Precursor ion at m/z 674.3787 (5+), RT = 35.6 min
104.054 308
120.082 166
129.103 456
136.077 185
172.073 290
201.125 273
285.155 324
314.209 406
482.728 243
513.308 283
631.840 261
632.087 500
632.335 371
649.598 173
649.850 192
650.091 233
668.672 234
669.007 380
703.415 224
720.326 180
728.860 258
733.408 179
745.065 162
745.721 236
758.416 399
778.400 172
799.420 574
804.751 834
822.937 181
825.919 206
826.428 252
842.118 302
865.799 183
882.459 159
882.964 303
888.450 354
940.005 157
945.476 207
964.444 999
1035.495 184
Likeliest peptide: QGNKLVLTVGKSHPVELTPSEGIEIEVPAPTK
Confidence: low, 60%
Other candidates: none close
Fragment matches: 513.308 = y5+ | 129.103 = y1-H2O+

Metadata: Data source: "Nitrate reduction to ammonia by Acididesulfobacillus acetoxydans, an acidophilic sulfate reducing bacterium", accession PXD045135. The sample derives from Acididesulfobacillus acetoxydans. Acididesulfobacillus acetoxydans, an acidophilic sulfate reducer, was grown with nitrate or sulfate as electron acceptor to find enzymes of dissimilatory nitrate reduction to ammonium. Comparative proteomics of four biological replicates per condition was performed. Recorded for this sample: strain: DSM 29876; material: cells; medium: anoxic basal medium with glycerol and yeast extract; time: mid-exponential phase; treatment: sulfate as electron acceptor (20 mM sulfate). enzyme=trypsin. Setup: Orbitrap Exploris 480, HCD.